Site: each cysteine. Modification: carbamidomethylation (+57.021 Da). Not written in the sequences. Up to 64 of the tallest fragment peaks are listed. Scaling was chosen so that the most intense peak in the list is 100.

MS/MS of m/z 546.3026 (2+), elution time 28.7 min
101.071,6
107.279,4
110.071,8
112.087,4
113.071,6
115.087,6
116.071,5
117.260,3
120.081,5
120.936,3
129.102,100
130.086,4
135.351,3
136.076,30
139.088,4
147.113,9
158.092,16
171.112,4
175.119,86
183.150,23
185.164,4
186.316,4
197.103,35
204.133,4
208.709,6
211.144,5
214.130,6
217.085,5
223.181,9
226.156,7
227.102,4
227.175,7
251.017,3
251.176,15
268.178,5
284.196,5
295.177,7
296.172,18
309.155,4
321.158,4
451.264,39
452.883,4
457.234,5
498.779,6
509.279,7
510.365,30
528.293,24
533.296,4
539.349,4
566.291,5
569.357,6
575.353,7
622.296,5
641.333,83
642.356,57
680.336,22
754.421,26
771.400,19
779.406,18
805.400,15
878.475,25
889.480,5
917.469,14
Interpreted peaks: 112.087 -> R-NH3 immonium | 136.076 -> Y immonium | 158.092 -> y1-NH3 | 175.119 -> y1 | 197.103 -> b2-NH3 | 214.130 -> b2 | 296.172 -> b3-NH3 | 321.158 -> y2-NH3 | 451.264 -> y3 | 509.279 -> b5-NH3 | 566.291 -> y4 | 641.333 -> b6 | 680.336 -> y5 | 754.421 -> b7 | 779.406 -> y6 | 878.475 -> y7
Hits:
  GRVVNDLYR 0.99
Monoisotopic mass: 1090.5883 Da
Precursor mass error: +2.1 ppm
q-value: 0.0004
Protein: Protein LRATD2 (LRATD2, Q96KN1)
Location: 164-172
Protein's organism: Homo sapiens
Precursor neutral mass: 1090.591 Da

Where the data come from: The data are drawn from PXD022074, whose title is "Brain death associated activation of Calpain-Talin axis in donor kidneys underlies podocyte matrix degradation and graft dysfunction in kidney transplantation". Biological source: Homo sapiens. Sample conditions: run type: fraction series; material: kidney cortex biopsy, pooled; fraction: gel slice 16. The peptides result from digestion with trypsin. Tandem mass spectra were obtained on Q Exactive HF.